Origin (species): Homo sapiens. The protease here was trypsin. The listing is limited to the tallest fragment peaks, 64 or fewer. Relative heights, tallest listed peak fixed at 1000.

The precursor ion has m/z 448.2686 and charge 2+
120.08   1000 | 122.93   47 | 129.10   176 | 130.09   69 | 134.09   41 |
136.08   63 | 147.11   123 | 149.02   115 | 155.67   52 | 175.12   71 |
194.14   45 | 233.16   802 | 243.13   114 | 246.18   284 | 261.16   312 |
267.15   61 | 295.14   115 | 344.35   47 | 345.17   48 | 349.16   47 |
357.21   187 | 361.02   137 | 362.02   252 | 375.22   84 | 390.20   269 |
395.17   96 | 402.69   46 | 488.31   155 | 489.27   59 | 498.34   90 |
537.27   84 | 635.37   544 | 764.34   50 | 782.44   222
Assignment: LFFLQ[Deamidated]VK (90%) / LFFLDLK (5%)
Different peptides fit this precursor.
Modifications: deamidation on Q5; Molecular formula: C46H70N8O10; Mass error: +1.3 ppm; Matched intensity: 79%; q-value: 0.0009; Observed mass: 894.523 Da
Peak labels for the leading candidate:
147.11 y1 +K
246.18 y2 +V
375.22 y3 +Q[Deamidated]
488.31 y4 +L
635.37 y5 +F
782.44 y6 +F
261.16 b2 +LF
129.10 y1-H2O
130.09 y1-NH3
357.21 y3-H2O
233.16 a2
243.13 int. LQ[Deamidated]
267.15 int. FF-CO
295.14 int. FF
390.20 int. FLQ[Deamidated]
489.27 int. FLQ[Deamidated]V
537.27 int. FFLQ[Deamidated]
120.08 immonium F